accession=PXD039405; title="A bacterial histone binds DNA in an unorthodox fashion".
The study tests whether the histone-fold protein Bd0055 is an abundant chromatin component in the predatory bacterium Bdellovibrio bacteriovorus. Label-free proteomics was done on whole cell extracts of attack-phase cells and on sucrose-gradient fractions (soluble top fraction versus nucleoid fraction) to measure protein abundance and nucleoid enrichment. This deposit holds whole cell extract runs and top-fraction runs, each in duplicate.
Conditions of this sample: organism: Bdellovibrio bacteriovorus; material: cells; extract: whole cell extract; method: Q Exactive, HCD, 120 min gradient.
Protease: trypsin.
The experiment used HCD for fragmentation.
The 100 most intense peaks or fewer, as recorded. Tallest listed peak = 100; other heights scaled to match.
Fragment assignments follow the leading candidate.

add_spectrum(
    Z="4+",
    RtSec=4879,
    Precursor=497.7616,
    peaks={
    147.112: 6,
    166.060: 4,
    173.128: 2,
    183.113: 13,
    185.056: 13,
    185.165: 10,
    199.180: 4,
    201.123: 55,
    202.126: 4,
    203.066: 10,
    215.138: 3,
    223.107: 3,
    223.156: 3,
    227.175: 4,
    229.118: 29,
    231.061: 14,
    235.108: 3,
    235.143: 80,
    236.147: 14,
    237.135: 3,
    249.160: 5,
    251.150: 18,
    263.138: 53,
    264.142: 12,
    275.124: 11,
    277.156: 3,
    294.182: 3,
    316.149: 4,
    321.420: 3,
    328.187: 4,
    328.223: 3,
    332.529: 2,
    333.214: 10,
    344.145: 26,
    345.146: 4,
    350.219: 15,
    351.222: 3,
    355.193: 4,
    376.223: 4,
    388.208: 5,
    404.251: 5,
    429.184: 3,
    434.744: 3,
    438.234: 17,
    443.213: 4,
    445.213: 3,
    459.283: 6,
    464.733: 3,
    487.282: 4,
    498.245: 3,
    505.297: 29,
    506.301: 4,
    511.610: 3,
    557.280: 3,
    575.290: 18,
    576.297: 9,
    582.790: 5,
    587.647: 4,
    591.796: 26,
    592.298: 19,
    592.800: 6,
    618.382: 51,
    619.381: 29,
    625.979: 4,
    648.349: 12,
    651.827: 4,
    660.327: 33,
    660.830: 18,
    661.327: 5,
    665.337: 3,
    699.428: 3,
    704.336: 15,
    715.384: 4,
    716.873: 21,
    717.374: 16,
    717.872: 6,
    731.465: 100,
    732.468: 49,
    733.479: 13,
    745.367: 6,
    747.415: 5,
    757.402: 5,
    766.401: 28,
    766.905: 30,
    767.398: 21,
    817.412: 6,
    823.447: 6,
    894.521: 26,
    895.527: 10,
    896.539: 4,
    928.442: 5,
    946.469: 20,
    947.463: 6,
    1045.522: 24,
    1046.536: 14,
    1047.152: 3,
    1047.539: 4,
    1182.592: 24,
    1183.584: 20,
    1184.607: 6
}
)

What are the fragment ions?
147.112 → y1 +K
294.182 → y2 +F
438.234 → y4 +GS
575.290 → y5 +H
704.336 → y6 +E
817.412 → y7 +I
946.469 → y8 +E
1045.522 → y9 +V
1182.592 → y10 +H
591.796 → y10(2+)
660.327 → y11(2+) +H
716.873 → y12(2+) +L
766.401 → y13(2+) +V
229.118 → b2 +ID
344.145 → b3 +D
277.156 → y2-NH3
557.280 → y5-H2O
928.442 → y8-H2O
464.733 → y8-H2O(2+)
582.790 → y10-H2O(2+)
757.402 → y13-H2O(2+)
766.905 → b13-H2O(2+)
201.123 → a2
316.149 → a3
203.066 → int DD-CO
223.156 → int LH-CO
231.061 → int DD
235.108 → int SF
237.135 → int HV
251.150 → int LH
275.124 → int HH
328.187 → int DIV
350.219 → int VLH
388.208 → int LHH
429.184 → int HGSF
443.213 → int DDIV
202.126 → a2 M+1
345.146 → b3 M+1
351.222 → int VLH M+1
576.297 → y5 M+1
592.298 → y10(2+) M+1
592.800 → y10(2+) M+2
660.830 → y11(2+) M+1
661.327 → y11(2+) M+2
717.374 → y12(2+) M+1
717.872 → y12(2+) M+2

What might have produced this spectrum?
  IDDIVLHHVEIEHGSFK	secure, 99%
Probably mixed in: VYIITASVK (2+), giving b2 263.138, y3 333.214, b3 376.223, y4 404.251, y5 505.297, y6 618.382, y7 731.465, y8 894.521